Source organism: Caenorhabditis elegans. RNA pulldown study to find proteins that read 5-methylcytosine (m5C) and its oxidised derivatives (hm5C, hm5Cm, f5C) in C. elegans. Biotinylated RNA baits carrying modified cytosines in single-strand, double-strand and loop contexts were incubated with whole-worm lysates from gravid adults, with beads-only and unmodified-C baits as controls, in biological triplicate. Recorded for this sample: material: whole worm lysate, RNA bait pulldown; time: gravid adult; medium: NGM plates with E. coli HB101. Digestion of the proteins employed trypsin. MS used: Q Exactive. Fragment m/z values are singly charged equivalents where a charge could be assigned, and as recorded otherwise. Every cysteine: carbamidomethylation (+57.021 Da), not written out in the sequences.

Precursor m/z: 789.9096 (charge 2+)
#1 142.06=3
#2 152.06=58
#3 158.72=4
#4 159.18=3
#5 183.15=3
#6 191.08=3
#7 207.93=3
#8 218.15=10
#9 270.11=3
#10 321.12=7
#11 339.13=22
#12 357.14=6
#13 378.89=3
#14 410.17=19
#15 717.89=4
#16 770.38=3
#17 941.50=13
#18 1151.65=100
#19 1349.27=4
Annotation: 218.15 y2, 941.50 y9, 1151.65 y11, 270.11 b3, 357.14 b4, 339.13 b4-H2O, 410.17 b5-H2O
Candidate: (-17.03)-QGTSAPLTSDHAIVAK
How sure: fairly confident
Mass error: -0.2 ppm
Matched intensity: 64%
Cleavages seen: 5 of 15
Protein match: Twitchin (unc-22, Q23551)
Location: 3736-3751
Organism: Caenorhabditis elegans
Precursor neutral mass: 1577.805 Da